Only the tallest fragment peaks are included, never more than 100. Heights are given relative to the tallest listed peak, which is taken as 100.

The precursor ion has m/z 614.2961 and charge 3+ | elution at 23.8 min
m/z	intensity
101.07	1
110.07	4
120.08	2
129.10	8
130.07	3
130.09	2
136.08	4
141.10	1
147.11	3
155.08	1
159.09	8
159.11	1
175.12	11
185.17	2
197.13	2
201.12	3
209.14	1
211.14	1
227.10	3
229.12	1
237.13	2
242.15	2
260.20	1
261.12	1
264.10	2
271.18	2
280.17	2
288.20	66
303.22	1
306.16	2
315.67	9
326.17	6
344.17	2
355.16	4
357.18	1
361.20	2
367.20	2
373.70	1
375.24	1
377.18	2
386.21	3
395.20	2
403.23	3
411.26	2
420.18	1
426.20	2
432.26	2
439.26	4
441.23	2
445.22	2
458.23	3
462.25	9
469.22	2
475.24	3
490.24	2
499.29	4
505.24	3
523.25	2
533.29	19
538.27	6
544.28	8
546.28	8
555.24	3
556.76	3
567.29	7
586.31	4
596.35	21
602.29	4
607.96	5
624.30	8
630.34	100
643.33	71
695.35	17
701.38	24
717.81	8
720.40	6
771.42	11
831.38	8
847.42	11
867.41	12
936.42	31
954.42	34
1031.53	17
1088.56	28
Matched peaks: 175.12 = y1 | 361.20 = y2 | 462.25 = y3 | 533.29 = y4 | 630.34 = y5 | 315.67 = y5++ | 701.38 = y6 | 523.25 = y15+++ | 567.29 = b6 | 695.35 = b8 | 954.42 = b11 | 344.17 = y2-NH3 | 445.22 = y3-NH3 | 936.42 = b11-H2O | 159.11 = a2 | 110.07 = H immonium | 159.09 = W immonium
Potential peptides:
  VSSVGHGADGSWAPATWR, secure
Formula: C81H117N25O25 | Precursor mass error: +0.7 ppm | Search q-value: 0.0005 | Order not shown by the fragments: V1-S3, V4-H6, G7-A8, D9-S11

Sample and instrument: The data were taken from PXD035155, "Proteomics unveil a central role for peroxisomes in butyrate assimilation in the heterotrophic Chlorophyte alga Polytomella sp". The specimen is from Polytomella sp. SAG 198.80. Total cell proteins stacked in 12% SDS-PAGE, in-gel trypsin digestion; nanoLC-MS/MS on Ultimate 3000 RSLCnano with C18 column (80 min gradient) and Q Exactive HF; label-free MS1 quantification. Experimental condition: strain: SAG 198.80; material: cells; medium: HAP medium with acetate (1 gC/L); time: exponential growth phase. Cleavage enzyme: trypsin. Run on Q Exactive HF.